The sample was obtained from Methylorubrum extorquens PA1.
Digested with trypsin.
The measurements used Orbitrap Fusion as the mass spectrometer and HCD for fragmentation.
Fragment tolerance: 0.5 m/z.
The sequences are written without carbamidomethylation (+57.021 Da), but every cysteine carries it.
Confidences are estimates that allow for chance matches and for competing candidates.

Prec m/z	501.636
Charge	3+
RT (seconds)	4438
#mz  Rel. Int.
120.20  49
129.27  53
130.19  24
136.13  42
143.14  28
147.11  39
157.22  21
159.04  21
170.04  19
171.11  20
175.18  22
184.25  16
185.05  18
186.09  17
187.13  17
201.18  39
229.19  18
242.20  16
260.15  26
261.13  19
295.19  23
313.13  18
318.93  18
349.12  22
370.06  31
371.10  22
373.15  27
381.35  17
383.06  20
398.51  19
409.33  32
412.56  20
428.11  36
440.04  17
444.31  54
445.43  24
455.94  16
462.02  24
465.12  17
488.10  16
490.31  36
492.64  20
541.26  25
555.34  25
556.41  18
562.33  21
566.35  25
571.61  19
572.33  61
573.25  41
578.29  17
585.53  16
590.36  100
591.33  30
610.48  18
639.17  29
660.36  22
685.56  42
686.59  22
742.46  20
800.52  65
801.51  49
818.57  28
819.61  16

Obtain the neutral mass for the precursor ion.
Taking the proton mass 1.00728 off the m/z and then multiplying by 3 gives 1501.886 Da.

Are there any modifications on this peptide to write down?
Nope.

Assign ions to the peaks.
147.11	y1
260.15	y2
373.15	y3
444.31	y4
572.33	y5
685.56	y6
800.52	y7
242.20	b2
313.13	b3
157.22	b3^2
590.36	b6
555.34	y5-NH3
295.19	b3-H2O
562.33	a6
136.13	Y immonium
591.33	b6 iso1
686.59	y6 iso1

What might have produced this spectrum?
KLAGYGIDLQALIK
Est. probability: 0.99

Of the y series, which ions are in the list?
y1, y2, y3, y4, y5, y6 and y7.

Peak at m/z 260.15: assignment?
Peak at m/z 260.15, assigned y2: the last 2 residues (IK), charge 1+.

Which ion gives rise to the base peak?
Peak m/z 590.36 -> b6: the first 6 residues (KLAGYG), charge 1+.